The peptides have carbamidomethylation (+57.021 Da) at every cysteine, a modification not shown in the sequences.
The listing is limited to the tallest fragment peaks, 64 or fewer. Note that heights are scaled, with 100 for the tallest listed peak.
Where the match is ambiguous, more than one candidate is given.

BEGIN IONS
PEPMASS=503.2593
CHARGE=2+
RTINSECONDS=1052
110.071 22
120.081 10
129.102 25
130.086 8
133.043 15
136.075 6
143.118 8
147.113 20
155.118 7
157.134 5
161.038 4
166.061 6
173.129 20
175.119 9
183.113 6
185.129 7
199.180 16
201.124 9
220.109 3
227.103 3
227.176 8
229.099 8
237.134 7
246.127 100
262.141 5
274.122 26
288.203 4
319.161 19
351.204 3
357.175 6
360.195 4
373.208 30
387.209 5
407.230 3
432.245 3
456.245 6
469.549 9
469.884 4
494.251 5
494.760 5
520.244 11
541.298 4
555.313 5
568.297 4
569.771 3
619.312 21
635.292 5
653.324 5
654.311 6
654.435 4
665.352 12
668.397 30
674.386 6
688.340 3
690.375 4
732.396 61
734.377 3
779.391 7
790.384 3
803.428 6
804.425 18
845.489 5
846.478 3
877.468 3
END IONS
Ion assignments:
147.11,y1
373.21,y3
520.24,y4
619.31,y5
732.40,y6
274.12,b2
387.21,b3
129.10,y1-H2O
130.09,y1-NH3
456.25,y4-CH4SO
555.31,y5-CH4SO
668.40,y6-CH4SO
133.04,a1
246.13,a2
494.25,precursor-H2O^2
199.18,int II-CO
227.10,int PE
227.18,int II
360.20,int IVM[+15.9949]
Best hit: CIIVM[+15.9949]PEK
Reliability: 0.99
Also possible: none found
Molecular formula: C43H76N10O13S2
Monoisotopic mass: 1004.5035 Da
Precursor error: +0.6 ppm
Explained intensity: 57%
Bonds covered: 5 of 7
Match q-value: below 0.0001
Protein: Cystathionine beta-synthase (cbsa, A0A2U9AWE5)
Order not fixed by the main ion series: C1-I2, P6-E7

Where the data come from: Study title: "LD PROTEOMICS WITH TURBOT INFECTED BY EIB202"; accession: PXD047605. This sample is of Scophthalmus maximus origin. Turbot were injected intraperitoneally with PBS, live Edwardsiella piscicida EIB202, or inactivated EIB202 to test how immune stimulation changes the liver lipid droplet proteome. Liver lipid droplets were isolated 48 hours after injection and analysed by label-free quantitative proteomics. Sample details: material: liver lipid droplets; time: 48 hours post-injection; treatment: PBS injection (control). Enzyme used for proteolysis: trypsin. Spectra from Q Exactive HF, fragmentation method HCD.